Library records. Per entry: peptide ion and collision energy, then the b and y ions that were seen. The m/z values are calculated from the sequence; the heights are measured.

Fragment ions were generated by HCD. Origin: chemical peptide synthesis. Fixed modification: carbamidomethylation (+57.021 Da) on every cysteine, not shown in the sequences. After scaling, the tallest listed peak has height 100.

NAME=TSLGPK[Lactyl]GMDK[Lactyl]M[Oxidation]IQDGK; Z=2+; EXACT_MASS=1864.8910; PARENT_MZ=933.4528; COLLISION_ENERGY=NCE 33
• 147.113 — 12 [y1]
• 189.087 — 20 [b2]
• 204.134 — 38 [y2]
• 302.171 — 5 [b3]
• 319.161 — 47 [y3]
• 359.193 — 9 [b4]
• 447.220 — 35 [y4]
• 560.304 — 30 [y5]
• 656.361 — 3 [b6]
• 705.834 — 6 [y11(2+)]
• 707.339 — 16 [y6]
• 754.360 — 74 [y12(2+)]
• 782.871 — 38 [y13(2+)]
• 839.413 — 10 [y14(2+)]
• 907.455 — 21 [y7]
• 1022.482 — 29 [y8]
• 1153.523 — 17 [y9]
• 1159.566 — 3 [b10]
• 1210.544 — 100 [y10]
• 1410.660 — 16 [y11]
• 1507.713 — 20 [y12]
• 1564.734 — 16 [y13]
//

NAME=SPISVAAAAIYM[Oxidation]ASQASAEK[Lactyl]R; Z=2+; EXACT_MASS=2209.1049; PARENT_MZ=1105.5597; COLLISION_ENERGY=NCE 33
• 175.119 — 31 [y1]
• 185.092 — 22 [b2]
• 298.176 — 54 [b3]
• 375.235 — 38 [y2]
• 385.208 — 41 [b4]
• 484.277 — 22 [b5]
• 504.278 — 16 [y3]
• 555.314 — 31 [b6]
• 575.315 — 17 [y4]
• 626.351 — 30 [b7]
• 662.347 — 34 [y5]
• 697.388 — 27 [b8]
• 733.384 — 30 [y6]
• 768.425 — 30 [b9]
• 861.442 — 14 [y7]
• 881.509 — 11 [b10]
• 948.474 — 53 [y8]
• 1019.512 — 48 [y9]
• 1166.547 — 31 [y10]
• 1329.610 — 100 [y11]
• 1442.694 — 44 [y12]
• 1513.732 — 63 [y13]
• 1584.769 — 47 [y14]
• 1655.806 — 40 [y15]
• 1726.843 — 46 [y16]
• 1825.911 — 8 [y17]
• 1912.943 — 8 [y18]
//

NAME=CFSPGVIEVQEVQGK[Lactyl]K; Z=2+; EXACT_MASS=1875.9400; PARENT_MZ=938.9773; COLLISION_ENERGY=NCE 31
• 147.113 — 28 [y1]
• 347.229 — 17 [y2]
• 404.250 — 39 [y3]
• 492.191 — 1 [b4]
• 494.277 — 1 [y8(2+)]
• 532.309 — 32 [y4]
• 549.213 — 1 [b5]
• 615.340 — 1 [y10(2+)]
• 631.377 — 37 [y5]
• 664.875 — 2 [y11(2+)]
• 693.385 — 1 [y12(2+)]
• 741.912 — 64 [y13(2+)]
• 760.420 — 25 [y6]
• 785.428 — 10 [y14(2+)]
• 888.479 — 48 [y7]
• 987.547 — 43 [y8]
• 1116.589 — 90 [y9]
• 1229.674 — 100 [y10]
• 1328.742 — 12 [y11]
• 1385.763 — 20 [y12]
• 1482.816 — 64 [y13]
• 1569.848 — 17 [y14]
//

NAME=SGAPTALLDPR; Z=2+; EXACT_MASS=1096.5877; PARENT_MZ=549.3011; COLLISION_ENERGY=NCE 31
• 145.061 — 15 [b2]
• 175.119 — 11 [y1]
• 216.098 — 7 [b3]
• 272.172 — 100 [y2]
• 307.187 — 1 [y5(2+)]
• 313.151 — 2 [b4]
• 387.199 — 2 [y3]
• 441.756 — 7 [y8(2+)]
• 477.274 — 1 [y9(2+)]
• 485.235 — 2 [b6]
• 500.283 — 4 [y4]
• 598.320 — 1 [b7]
• 613.367 — 6 [y5]
• 684.404 — 10 [y6]
• 711.404 — 1 [b8]
• 785.452 — 8 [y7]
• 882.504 — 11 [y8]
• 1010.563 — 1 [y10]
//

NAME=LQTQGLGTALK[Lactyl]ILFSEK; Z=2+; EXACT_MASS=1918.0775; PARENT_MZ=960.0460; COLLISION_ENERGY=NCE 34
• 147.113 — 20 [y1]
• 242.150 — 99 [b2]
• 276.155 — 18 [y2]
• 343.198 — 28 [b3]
• 363.187 — 49 [y3]
• 471.256 — 4 [b4]
• 510.256 — 66 [y4]
• 528.278 — 15 [b5]
• 623.340 — 78 [y5]
• 641.362 — 5 [b6]
• 736.424 — 42 [y6]
• 936.540 — 37 [y7]
• 1049.624 — 29 [y8]
• 1120.661 — 34 [y9]
• 1221.709 — 26 [y10]
• 1278.730 — 100 [y11]
• 1391.814 — 15 [y12]
• 1448.836 — 61 [y13]
• 1576.895 — 10 [y14]
• 1677.942 — 23 [y15]
//